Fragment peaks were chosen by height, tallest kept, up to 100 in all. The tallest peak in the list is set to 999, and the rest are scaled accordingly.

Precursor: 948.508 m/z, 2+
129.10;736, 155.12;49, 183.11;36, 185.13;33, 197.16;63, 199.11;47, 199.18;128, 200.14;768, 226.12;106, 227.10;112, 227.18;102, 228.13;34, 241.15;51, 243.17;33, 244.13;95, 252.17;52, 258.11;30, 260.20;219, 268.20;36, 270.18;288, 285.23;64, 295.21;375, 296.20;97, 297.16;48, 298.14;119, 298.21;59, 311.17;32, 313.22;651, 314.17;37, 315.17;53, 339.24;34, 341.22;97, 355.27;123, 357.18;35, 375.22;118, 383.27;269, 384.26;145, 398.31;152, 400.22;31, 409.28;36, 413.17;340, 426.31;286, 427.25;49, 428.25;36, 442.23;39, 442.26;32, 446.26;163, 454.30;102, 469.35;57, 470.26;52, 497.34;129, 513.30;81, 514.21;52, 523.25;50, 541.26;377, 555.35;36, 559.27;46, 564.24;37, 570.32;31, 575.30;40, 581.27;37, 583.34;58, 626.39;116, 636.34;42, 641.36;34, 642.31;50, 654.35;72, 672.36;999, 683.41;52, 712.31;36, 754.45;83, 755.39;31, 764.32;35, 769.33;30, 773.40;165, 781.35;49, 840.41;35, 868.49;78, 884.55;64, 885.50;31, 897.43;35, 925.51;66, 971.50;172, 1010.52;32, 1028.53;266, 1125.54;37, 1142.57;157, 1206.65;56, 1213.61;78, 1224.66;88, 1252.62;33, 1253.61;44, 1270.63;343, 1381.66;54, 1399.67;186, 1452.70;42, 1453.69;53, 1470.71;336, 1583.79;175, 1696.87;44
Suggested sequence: AKIIAEGANGPTTPEADKI
Certainty: firm, 99%
PTMs: none | Calculated mass: 1895.0000 Da | Bond coverage: 15 of 18 | Residues the ladder does not order: A1-K2, P11-T12, K18-I19
Fragment matches: b2-NH3+ = 183.11; int(IA) = 185.13; int(PT) = 199.11; int(II-CO) = 199.18; b2+ = 200.14; int(PE) = 227.10; int(II) = 227.18; y2-NH3+ = 243.17; int(DK) = 244.13; int(AEG) = 258.11; y2+ = 260.20; a3+ = 285.23; b3-H2O+ = 295.21; b3-NH3+ = 296.20; int(PEA) = 298.14; int(IIA) = 298.21; b3+ = 313.22; int(IAE) = 314.17; int(ADK) = 315.17; int(KII) = 355.27; int(GPTT) = 357.18; y3+ = 375.22; a4+ = 398.31; b4-NH3+ = 409.28; int(PEAD) = 413.17; b4+ = 426.31; int(IIAE) = 427.25; y4-H2O+ = 428.25; y4+ = 446.26; a5+ = 469.35; b5+ = 497.34; int(PEADK) = 541.26; y5+ = 575.30; b6+ = 626.39; y6-H2O+ = 654.35; y6+ = 672.36; b7+ = 683.41; b8+ = 754.45; y7-H2O+ = 755.39; y7+ = 773.40; b9+ = 868.49; b10+ = 925.51; y9+ = 971.50; y10-H2O+ = 1010.52; y10+ = 1028.53; y11-NH3+ = 1125.54; y11+ = 1142.57; b13-H2O+ = 1206.65; y12+ = 1213.61; b13+ = 1224.66; y13-H2O+ = 1252.62; y13-NH3+ = 1253.61; y13+ = 1270.63; y14-H2O+ = 1381.66; y14+ = 1399.67; y15-H2O+ = 1452.70; y15-NH3+ = 1453.69; y15+ = 1470.71; y16+ = 1583.79; y17+ = 1696.87

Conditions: Sample source (organism): Homo sapiens. Experimental condition: clinical group: histologically normal; time: fetal; material: liver; extract: basic reversed-phase peptide fractionation; method: basic reversed-phase fractionation, LTQ Orbitrap Elite; fraction: 34. The technique used to fragment the peptides was HCD.